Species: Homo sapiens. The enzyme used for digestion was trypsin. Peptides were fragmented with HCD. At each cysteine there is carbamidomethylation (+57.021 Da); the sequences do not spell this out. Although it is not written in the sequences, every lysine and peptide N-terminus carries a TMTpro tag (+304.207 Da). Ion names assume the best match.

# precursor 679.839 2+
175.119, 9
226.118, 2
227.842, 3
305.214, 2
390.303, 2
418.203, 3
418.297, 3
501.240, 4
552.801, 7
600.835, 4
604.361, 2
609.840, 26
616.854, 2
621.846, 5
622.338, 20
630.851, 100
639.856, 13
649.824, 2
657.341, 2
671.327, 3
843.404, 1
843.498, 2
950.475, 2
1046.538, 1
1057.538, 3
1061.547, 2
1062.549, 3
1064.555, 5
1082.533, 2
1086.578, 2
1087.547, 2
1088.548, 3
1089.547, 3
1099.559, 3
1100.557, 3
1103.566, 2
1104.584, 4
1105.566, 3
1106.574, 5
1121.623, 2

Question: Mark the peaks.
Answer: prec-98^2+ 630.851, y_1 175.119, y_4-98 501.240, y_3 418.203, b_1 418.297, prec-17^2+ 671.327, b_3 604.361, b_5-98 843.498, cleaved tag 305.214, b_7-98 1086.578, a_1 390.303, y_5-98 657.341, y_7-98 843.404

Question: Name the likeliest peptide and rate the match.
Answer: IGERT[Phospho]NER [0.99]

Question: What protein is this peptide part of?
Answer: Mis18-binding protein 1 (MIS18BP1, Q6P0N0), residues 599 to 606.